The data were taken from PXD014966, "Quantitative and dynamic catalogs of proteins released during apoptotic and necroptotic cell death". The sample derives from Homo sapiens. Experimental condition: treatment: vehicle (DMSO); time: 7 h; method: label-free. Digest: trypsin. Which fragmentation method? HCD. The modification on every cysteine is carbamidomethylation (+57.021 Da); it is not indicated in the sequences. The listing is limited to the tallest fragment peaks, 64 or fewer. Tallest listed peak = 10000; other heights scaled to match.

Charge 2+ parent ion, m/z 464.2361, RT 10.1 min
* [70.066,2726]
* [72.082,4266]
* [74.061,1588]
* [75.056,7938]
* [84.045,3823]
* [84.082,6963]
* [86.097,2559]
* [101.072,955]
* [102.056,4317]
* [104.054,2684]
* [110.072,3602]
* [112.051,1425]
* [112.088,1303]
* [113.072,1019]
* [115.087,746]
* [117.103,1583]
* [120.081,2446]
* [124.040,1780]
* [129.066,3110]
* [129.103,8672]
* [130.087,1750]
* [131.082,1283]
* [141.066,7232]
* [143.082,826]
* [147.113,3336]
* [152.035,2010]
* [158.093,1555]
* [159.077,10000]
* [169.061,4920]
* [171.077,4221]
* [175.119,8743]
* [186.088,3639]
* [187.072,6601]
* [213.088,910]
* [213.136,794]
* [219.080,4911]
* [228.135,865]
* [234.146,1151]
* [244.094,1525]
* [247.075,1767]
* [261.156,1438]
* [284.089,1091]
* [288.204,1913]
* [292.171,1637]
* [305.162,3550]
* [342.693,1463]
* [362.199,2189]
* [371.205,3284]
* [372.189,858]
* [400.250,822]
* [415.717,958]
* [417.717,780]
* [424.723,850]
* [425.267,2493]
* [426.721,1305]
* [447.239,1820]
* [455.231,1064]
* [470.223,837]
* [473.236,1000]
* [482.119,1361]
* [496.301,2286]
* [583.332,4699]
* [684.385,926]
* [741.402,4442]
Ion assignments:
74.061  imm. T
84.045  imm. E-H2O
86.097  imm. L/I
102.056  imm. E
110.072  imm. H
112.088  imm. R-NH3
158.093  y1-NH3
159.077  a2
169.061  b2-H2O
175.119  y1
187.072  b2
244.094  b3
288.204  y2
292.171  y5 2+
342.693  y6 2+
362.199  y7-H2O 2+
371.205  y7 2+
425.267  y3
426.721  y8-H2O 2+
455.231  precursor-H2O 2+
496.301  y4
583.332  y5
684.385  y6
741.402  y7
Potential peptides:
1) GEGTSAHLR, probability 99%
Molecular formula: C37H62N14O14 | Precursor mass error: +0.7 ppm | Intensity explained: 45% | Bonds covered: 7 of 8 | Protein: ADP-ribosyl cyclase/cyclic ADP-ribose hydrolase 2 (BST1, Q10588) | Species: Homo sapiens